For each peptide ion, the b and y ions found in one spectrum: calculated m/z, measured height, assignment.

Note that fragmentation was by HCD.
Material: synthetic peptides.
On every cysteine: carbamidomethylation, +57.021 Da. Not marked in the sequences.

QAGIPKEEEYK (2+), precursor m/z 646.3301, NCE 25
147.113 75 y1
200.103 113 b2
257.124 151 b3
310.176 245 y2
370.208 207 b4
439.219 38 y3
461.729 189 y7++
546.782 94 y9++
568.261 38 y4
582.301 75 y10++
697.304 38 y5
825.399 19 y6
922.452 999 y7
982.484 113 b9
1035.536 19 y8
1092.557 170 y9
1145.547 38 b10
1163.594 38 y10

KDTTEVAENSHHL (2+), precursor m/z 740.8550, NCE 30
244.129 250 b2
269.161 989 y2
345.177 180 b3
406.220 170 y3
493.252 80 y4
575.267 200 b5
606.778 130 b11++
607.295 140 y5
619.294 140 y11++
674.336 370 b6
675.308 999 b12++
676.807 140 y12++
736.337 280 y6
745.373 140 b7
807.374 699 y7
906.443 519 y8
1035.485 170 y9
1075.490 110 b10
1136.533 250 y10
1212.549 400 b11
1237.581 210 y11
1352.608 200 y12

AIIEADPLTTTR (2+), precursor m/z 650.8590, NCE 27
175.119 20 y1
185.128 490 b2
276.167 20 y2
298.213 220 b3
344.703 50 y6++
377.214 60 y3
402.217 10 y7++
427.255 130 b4
478.262 70 y4
498.292 50 b5
502.256 10 y9++
558.798 220 y10++
591.346 20 y5
613.319 60 b6
688.399 999 y6
803.426 440 y7
874.463 719 y8
1003.505 689 y9
1116.589 350 y10

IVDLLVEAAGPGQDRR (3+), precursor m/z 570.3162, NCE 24
213.160 110 b2
328.187 80 b3
331.220 30 y2
393.204 10 y7++
441.271 40 b4
464.241 20 y9++
528.763 70 y10++
554.355 20 b5
578.297 210 y11++
634.839 200 y12++
691.381 110 y13++
748.894 999 y14++
798.429 170 y15++

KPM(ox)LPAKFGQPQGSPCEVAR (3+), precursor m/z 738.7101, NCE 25
486.274 154 b4
550.761 999 y10++
557.807 230 b10++
654.364 77 b6
670.363 154 b12++
731.350 307 y6
742.390 154 b14++
864.928 307 y16++
875.404 384 y8
994.988 77 y18++
1003.463 77 y9
1043.514 77 y19++
1100.515 692 y10
1114.608 230 b10

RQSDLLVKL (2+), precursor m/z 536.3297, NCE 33
132.102 20 y1
260.197 599 y2
300.659 20 b5++
357.201 20 b6++
359.265 70 y3
472.349 10 y4
487.226 300 b4
585.433 20 y5
600.310 440 b5
713.394 989 b6
812.462 999 b7
940.557 30 b8

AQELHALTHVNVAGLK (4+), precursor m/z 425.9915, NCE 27
147.113 521 y1
200.103 478 b2
260.197 87 y2
290.148 43 b5++
317.218 261 y3
329.146 87 b3
350.721 87 y7++
388.255 391 y4
419.251 391 y8++
420.579 825 y12+++
458.273 348 y13+++
469.775 348 y9++
487.324 217 y5
501.288 695 y14+++
526.317 261 y10++
543.974 261 y15+++
561.835 825 y11++
601.367 999 y6
607.817 174 b11++
630.365 478 y12++
657.352 87 b12++
686.907 130 y13++
700.435 565 y7
721.381 87 b14++
837.494 130 y8
864.457 87 b8
938.542 43 y9

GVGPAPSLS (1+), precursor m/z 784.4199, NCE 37
157.097 150 b2
214.119 40 b3
219.134 200 y2
306.166 100 y3
311.171 50 b4
382.208 120 b5
403.219 999 y4
474.256 40 y5
479.261 10 b6
566.293 10 b7
571.309 30 y6
628.330 40 y7

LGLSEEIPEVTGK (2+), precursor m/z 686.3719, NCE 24
147.113 10 y1
171.113 70 b2
204.134 80 y2
284.197 140 b3
305.182 160 y3
371.229 90 b4
404.250 50 y4
500.271 90 b5
501.261 10 y9++
533.293 20 y5
544.777 40 y10++
601.319 180 y11++
629.314 200 b6
629.830 40 y12++
630.346 999 y6
742.398 230 b7
743.430 280 y7
872.472 350 y8
968.494 20 b9
1001.515 290 y9
1067.562 50 b10
1088.547 579 y10
1168.610 30 b11
1201.631 30 y11
1258.652 70 y12

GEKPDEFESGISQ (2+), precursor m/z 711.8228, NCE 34
147.076 490 y1
187.071 20 b2
234.108 999 y2
315.166 20 b3
347.193 10 y3
491.246 20 y5
527.246 30 b5
656.289 40 b6
803.357 40 b7
932.400 30 b8
1019.432 20 b9
1076.453 110 b10
1189.537 60 b11
1276.569 20 b12